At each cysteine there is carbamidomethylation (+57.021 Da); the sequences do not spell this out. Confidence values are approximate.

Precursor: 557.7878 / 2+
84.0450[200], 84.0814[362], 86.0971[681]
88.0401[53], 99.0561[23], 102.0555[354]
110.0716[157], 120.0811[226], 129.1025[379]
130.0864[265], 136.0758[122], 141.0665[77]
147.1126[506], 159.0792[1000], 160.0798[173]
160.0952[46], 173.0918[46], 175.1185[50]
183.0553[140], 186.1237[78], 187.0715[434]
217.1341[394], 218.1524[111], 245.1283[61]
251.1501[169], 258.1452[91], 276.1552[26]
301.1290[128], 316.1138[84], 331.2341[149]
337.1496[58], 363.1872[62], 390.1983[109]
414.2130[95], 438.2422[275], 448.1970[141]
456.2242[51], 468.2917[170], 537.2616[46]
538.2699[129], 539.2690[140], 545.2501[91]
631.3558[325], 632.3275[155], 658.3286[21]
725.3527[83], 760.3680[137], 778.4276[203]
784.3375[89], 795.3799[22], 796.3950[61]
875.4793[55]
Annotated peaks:
- a1+, 84.0450
- imm K-NH3, 84.0814
- imm L/I, 86.0971
- imm H, 110.0716
- imm F, 120.0811
- y1-H2O+, 129.1025
- y1-NH3+, 130.0864
- imm Y, 136.0758
- a2+, 141.0665
- y1+, 147.1126
- int. PF-CO, 217.1341
- y2+, 218.1524
- int. PF, 245.1283
- int. HL, 251.1501
- int. YH, 301.1290
- y3+, 331.2341
- b4+, 337.1496
- int. YHL, 414.2130
- y7++, 438.2422
- int. FYH, 448.1970
- y4+, 468.2917
- int. PFYH, 545.2501
- y5+, 631.3558
- y6+, 778.4276
- b7+, 784.3375
- y7+, 875.4793
Candidate peptides:
#1 (-17.03)-QGAPFYHLAK	0.99
Chemical formula: C54H75N13O13
Monoisotopic mass: 1113.5607 Da
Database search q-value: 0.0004
Organism: Leishmania mexicana
Order taken from the database: Q1-A3

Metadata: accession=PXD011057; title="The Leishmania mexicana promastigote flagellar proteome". Taxon: Leishmania mexicana MHOM/GT/2001/U1103. The study defines the protein composition of the Leishmania mexicana promastigote flagellum. Promastigotes were deflagellated by calcium shock and mechanical shearing; isolated flagella and deflagellated cell bodies were each split into detergent-soluble and detergent-insoluble fractions, and the four fractions were compared by label-free spectral index quantitation (SINQ) to find proteins enriched in each. Sample details: run type: fraction series; time: promastigote stage; material: deflagellated cell bodies; extract: detergent-soluble (1% octylglucoside supernatant); fraction: gel slice 3. For digestion, trypsin was used. Tandem mass spectra were obtained on Q Exactive.